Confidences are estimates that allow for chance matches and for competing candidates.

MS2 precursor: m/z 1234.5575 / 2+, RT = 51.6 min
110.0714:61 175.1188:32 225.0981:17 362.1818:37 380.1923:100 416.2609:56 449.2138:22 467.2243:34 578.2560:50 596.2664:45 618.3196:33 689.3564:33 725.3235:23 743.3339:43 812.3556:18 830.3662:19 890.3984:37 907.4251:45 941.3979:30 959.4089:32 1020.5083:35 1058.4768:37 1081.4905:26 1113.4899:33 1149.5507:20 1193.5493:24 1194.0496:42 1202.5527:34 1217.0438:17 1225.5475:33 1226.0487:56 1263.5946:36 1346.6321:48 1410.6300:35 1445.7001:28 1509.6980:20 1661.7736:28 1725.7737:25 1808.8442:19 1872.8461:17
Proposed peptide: ELHSEFSEVM[Oxidation]NEIW[Dioxidation]ASDQIR
Certainty: fairly confident
Precursor mass error: +1.7 ppm | Matched intensity: 94% | Bonds covered: 16 of 19 | Source protein: Trifunctional enzyme subunit alpha, mitochondrial (HADHA, P40939) | Location: 67-86 | Protein's organism: Homo sapiens
Peaks accounted for: {"110.0714": "H immonium", "175.1188": "y1", "225.0981": "int HS", "362.1818": "b3-H2O", "380.1923": "b3", "416.2609": "y3", "449.2138": "b4-H2O", "467.2243": "b4", "578.2560": "b5-H2O", "596.2664": "b5", "618.3196": "y5", "689.3564": "y6", "725.3235": "b6-H2O", "743.3339": "b6", "812.3556": "b7-H2O", "830.3662": "b7", "890.3984": "y7-NH3", "907.4251": "y7", "941.3979": "b8-H2O", "959.4089": "b8", "1020.5083": "y8", "1058.4768": "b9", "1081.4905": "y18-CH4SO(2+)", "1113.4899": "y18(2+)", "1149.5507": "y9", "1202.5527": "parent-CH4SO(2+)", "1225.5475": "parent-H2O(2+)", "1226.0487": "parent-NH3(2+)", "1263.5946": "y10", "1346.6321": "y11-CH4SO", "1410.6300": "y11", "1445.7001": "y12-CH4SO", "1509.6980": "y12", "1661.7736": "y14-CH4SO", "1725.7737": "y14", "1808.8442": "y15-CH4SO", "1872.8461": "y15"}

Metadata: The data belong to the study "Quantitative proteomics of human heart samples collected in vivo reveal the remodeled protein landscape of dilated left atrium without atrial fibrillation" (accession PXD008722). The sample under study is from Homo sapiens. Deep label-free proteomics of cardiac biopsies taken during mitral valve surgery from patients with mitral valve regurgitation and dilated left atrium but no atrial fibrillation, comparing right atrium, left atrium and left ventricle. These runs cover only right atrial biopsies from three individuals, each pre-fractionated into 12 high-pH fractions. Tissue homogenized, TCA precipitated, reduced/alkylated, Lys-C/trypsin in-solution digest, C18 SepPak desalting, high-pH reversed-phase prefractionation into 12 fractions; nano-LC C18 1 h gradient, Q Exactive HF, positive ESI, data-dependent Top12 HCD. Sample details: material: right atrium biopsy; clinical group: mitral valve regurgitation; fraction: 6. Digested with trypsin. The fragments were produced by HCD.